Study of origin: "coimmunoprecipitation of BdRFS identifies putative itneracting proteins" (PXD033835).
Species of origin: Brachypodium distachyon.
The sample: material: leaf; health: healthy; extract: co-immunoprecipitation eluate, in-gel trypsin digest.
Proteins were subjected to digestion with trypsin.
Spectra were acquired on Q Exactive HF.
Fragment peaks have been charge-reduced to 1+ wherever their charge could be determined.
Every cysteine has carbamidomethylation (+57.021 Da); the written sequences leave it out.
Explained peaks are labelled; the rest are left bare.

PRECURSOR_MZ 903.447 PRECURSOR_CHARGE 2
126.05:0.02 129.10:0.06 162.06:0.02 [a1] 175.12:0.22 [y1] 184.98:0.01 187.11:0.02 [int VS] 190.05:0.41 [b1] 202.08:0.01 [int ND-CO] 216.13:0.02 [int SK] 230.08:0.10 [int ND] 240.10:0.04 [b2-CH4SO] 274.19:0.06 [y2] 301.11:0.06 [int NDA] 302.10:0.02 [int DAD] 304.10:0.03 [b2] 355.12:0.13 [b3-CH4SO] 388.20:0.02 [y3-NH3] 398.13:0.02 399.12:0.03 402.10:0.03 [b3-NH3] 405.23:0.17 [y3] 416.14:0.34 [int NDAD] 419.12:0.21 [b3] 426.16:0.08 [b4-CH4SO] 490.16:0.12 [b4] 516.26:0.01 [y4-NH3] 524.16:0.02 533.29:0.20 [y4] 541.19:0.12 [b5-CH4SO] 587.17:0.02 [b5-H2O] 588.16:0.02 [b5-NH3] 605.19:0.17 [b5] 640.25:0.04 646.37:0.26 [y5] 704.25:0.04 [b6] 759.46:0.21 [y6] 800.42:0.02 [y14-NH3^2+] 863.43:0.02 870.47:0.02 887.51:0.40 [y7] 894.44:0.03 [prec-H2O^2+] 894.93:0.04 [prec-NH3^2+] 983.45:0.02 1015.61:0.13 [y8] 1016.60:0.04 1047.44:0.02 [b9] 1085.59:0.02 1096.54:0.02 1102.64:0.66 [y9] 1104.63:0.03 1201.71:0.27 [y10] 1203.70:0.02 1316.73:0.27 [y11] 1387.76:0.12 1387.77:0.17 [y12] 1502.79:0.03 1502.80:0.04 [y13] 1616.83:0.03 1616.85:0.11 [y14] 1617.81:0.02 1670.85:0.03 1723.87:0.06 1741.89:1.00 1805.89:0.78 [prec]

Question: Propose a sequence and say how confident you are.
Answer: [+42.0106]-M[+15.9949]NDADVSKQILQMVR
Confidence: almost certain

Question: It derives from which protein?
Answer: Vacuolar ATP synthase subunit E (LOC100841638, A0A0Q3GCU2), residues 1 to 15.

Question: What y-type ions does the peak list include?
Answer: y1, y2, y3, y4, y5, y6, y7, y8, y9, y10, y11, y12, y13 and y14.

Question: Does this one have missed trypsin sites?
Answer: n = 1; after K8.

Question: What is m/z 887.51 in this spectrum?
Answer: It is y7 at m/z 887.51: the last 7 residues (QILQMVR), charge 1+.